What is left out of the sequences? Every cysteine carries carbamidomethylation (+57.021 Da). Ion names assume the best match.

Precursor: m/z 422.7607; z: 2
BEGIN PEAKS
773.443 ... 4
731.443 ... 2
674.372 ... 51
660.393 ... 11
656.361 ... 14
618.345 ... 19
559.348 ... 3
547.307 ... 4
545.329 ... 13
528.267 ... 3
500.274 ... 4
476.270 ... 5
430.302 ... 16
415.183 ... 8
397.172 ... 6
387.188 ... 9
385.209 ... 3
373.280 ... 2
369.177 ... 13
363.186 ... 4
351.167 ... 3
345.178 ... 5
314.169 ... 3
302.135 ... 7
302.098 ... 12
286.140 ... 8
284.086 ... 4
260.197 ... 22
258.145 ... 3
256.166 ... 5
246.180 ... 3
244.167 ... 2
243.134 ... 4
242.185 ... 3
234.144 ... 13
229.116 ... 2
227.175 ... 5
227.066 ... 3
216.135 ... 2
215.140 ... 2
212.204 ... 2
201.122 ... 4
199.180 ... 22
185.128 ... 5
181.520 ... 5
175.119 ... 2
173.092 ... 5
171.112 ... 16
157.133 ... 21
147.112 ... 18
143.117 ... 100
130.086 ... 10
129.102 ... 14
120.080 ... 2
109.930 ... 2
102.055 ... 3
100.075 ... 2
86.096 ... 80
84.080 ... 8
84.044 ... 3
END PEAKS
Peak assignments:
147.112  y1+
234.144  y2+
363.186  y3+
476.270  y4+
547.307  y5+
618.345  y6+
227.175  b2+
129.102  y1-H2O+
130.086  y1-NH3+
216.135  y2-H2O+
345.178  y3-H2O+
199.180  a2+
256.166  internal IAA
314.169  internal ALE
385.209  internal AALE
84.044  immonium E-H2O
84.080  immonium K-NH3
86.096  immonium L/I
102.055  immonium E
Candidates, best first:
  LIAALESK (0.99)
Elemental formula: C38H69N9O12
Theoretical neutral mass: 843.5066 Da
Error: +0.3 ppm
Intensity explained: 36%
Bond coverage: 6 of 7
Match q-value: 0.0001
From protein: Acetyltransferase, GNAT family protein (TGME49_219250, S8FZH0)
Protein positions: 359-366
Taxon: Toxoplasma gondii
Observed mass: 843.507 Da
Probable second peptide in the scan: AVEDGLLK, 2+, precursor 422.74. Ions: b2+ 171.112, y2+ 260.197, y3+ 373.280, b4+ 415.183, y4+ 430.302, y5+ 545.329, y6+ 674.372, y7+ 773.443

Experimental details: Sample organism: Toxoplasma gondii ME49. Protease used: trypsin. Instrument of acquisition: Orbitrap Eclipse.